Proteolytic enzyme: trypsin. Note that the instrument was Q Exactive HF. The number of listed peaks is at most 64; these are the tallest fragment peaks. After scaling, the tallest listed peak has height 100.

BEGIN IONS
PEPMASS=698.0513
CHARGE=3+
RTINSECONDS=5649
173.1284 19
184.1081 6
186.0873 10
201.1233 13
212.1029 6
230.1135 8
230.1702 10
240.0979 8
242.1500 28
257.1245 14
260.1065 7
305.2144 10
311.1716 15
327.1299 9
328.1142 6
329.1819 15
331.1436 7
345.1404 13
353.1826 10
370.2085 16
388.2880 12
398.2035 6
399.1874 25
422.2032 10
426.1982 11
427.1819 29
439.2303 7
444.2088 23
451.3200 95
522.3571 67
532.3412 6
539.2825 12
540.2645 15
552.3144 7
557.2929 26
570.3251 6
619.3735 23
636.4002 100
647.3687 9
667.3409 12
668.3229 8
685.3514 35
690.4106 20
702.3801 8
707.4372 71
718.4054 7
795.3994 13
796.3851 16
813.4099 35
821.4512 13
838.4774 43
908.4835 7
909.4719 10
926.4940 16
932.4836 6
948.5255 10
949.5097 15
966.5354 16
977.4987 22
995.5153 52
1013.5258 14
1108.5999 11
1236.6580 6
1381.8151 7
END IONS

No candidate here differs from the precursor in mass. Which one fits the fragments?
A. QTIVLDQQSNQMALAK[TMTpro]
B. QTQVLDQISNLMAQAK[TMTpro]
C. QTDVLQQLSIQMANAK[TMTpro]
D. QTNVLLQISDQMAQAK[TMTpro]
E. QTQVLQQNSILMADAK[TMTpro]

C

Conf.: almost certain, 99%
Fragment assignments:
ion	m/z
internal LS-CO	173.1284
internal AN	186.0873
internal LS	201.1233
b2-H2O	212.1029
b2	230.1135
internal LQ	242.1500
internal QQ	257.1245
internal QM	260.1065
tag ion	305.2144
internal QLS-H2O	311.1716
b3-H2O	327.1299
b3-NH3	328.1142
internal QLS	329.1819
internal QMA	331.1436
b3	345.1404
internal LQQ	370.2085
b4-H2O	426.1982
b4-NH3	427.1819
b4	444.2088
y1	451.3200
y2	522.3571
b5-H2O	539.2825
b5-NH3	540.2645
b5	557.2929
y3-NH3	619.3735
y3	636.4002
b6-H2O	667.3409
b6-NH3	668.3229
b6	685.3514
y4-NH3	690.4106
y4	707.4372
b7-H2O	795.3994
b7-NH3	796.3851
b7	813.4099
y5-NH3	821.4512
y5	838.4774
b8-H2O	908.4835
b8-NH3	909.4719
b8	926.4940
y6-NH3	949.5097
y6	966.5354
b9-H2O	995.5153
b9	1013.5258
b10-H2O	1108.5999
b11-H2O	1236.6580